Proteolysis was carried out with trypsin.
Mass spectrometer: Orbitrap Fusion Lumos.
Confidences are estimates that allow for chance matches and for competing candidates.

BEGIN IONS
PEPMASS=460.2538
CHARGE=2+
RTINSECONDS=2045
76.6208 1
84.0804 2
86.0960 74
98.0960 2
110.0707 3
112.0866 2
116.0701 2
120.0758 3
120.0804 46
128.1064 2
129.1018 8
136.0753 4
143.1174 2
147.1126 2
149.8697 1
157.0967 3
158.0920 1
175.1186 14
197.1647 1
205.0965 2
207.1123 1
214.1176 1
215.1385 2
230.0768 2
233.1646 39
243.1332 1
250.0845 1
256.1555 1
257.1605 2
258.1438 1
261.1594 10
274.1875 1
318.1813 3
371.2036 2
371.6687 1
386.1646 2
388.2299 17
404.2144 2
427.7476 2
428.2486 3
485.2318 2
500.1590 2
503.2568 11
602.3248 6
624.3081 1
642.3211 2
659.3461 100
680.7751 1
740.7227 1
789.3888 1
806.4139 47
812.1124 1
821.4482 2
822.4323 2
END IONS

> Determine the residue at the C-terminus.
Arginine, i.e. R.

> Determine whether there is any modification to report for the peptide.
No.

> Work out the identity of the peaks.
86.0960 Imm-L/I, 112.0866 Imm-R-NH3, 120.0804 Imm-F, 129.1018 internal GV-CO, 157.0967 internal GV, 158.0920 y1-NH3, 175.1186 y1, 205.0965 internal FG, 214.1176 internal NV, 230.0768 internal DN, 233.1646 a2, 257.1605 y2-NH3, 261.1594 b2, 274.1875 y2, 318.1813 b3, 371.2036 y3-NH3, 386.1646 internal GVDN, 388.2299 y3, 503.2568 y4, 602.3248 y5, 642.3211 y6-NH3, 659.3461 y6, 789.3888 y7-NH3, 806.4139 y7

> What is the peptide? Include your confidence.
IFGVDNVR, probability 0.99